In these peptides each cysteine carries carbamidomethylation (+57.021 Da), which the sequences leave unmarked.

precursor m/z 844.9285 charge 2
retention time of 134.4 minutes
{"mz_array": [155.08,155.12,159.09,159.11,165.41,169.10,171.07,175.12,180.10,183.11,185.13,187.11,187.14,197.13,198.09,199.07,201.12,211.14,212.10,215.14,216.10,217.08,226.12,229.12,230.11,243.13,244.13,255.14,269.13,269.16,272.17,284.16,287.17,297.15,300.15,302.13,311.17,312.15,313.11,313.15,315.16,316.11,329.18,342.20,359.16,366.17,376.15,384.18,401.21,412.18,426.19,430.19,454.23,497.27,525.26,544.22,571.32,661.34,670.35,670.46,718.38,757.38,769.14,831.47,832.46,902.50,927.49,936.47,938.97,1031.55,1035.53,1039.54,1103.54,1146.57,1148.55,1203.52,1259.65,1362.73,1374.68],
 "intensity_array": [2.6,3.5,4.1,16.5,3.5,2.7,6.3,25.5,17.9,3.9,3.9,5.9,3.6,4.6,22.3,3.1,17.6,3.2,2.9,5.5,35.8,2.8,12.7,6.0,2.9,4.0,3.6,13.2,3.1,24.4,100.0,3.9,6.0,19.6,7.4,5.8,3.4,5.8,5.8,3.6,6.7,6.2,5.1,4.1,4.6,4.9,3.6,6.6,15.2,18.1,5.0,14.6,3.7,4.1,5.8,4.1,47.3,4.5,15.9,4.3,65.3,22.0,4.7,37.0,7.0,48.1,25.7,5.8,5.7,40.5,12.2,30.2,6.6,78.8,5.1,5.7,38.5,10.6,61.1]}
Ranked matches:
1) AGSVDLDEALFGLEPR 0.99
Neutral mass: 1687.842 Da
Interpreted peaks: 159.11 internal-SV-CO; 169.10 internal-SV-H2O; 175.12 y1; 185.13 internal-AL; 187.11 internal-SV; 198.09 b3-H2O; 201.12 internal-DL-CO; 215.14 internal-LE-CO; 216.10 b3; 226.12 internal-GSV-H2O; 229.12 internal-DL; 243.13 internal-LE; 244.13 internal-GSV; 255.14 y2-NH3; 272.17 y2; 287.17 a4; 297.15 b4-H2O; 300.15 internal-GLE; 302.13 internal-SVD; 315.16 b4; 316.11 internal-DEA; 359.16 internal-GSVD; 384.18 y3-NH3; 401.21 y3; 412.18 b5-H2O; 430.19 b5; 497.27 y4-NH3; 525.26 b6-H2O; 571.32 y5; 718.38 y6; 831.47 y7; 902.50 y8; 1031.55 y9; 1146.57 y10; 1259.65 y11; 1374.68 y12

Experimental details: Digest: trypsin. The instrument was Q Exactive.